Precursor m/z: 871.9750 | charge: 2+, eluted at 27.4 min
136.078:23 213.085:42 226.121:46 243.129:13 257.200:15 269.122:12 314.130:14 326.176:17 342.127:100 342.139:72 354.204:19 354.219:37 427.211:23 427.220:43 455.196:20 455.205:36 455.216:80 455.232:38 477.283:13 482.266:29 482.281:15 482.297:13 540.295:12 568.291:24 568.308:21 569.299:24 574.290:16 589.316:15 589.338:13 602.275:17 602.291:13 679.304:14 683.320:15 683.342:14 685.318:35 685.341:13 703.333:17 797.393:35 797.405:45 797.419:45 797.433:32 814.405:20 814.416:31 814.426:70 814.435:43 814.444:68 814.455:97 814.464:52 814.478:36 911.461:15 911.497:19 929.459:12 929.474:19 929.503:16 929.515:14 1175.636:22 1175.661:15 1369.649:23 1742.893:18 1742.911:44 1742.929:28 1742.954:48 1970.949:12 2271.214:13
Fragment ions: 326.176: b3 | 427.220: a4 | 455.216: b4 | 568.291: b5 | 589.338: y5 | 797.419: y7-NH3 | 814.444: y7 | 911.497: b8-H2O | 929.503: b8 | 1175.636: y10
Call: IPDEIFTIPQKQSNL - very likely, 90%
PTMs: none
Theoretical neutral mass: 1741.9251 Da
Precursor mass error: +6.0 ppm
Bonds covered: 5 of 14
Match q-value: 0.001
Source protein: Macrophage-expressed gene 1 protein (MPEG1, Q2M385)
Position in protein: 80-94
Precursor neutral mass: 1741.935 Da

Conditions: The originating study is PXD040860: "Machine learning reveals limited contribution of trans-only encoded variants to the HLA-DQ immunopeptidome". Sample origin: Homo sapiens. Recorded for this sample: run type: fraction series; strain: IHW09072; material: HLA-homozygous B lymphoblastoid cells; medium: RPMI with 15% fetal bovine serum and sodium pyruvate; extract: HLA-DQ-bound peptides (SPVL3 antibody affinity eluate); fraction: RP-HPLC fraction 23. The peptides were analyzed without enzymatic digestion. Acquisition was done on TripleTOF 5600.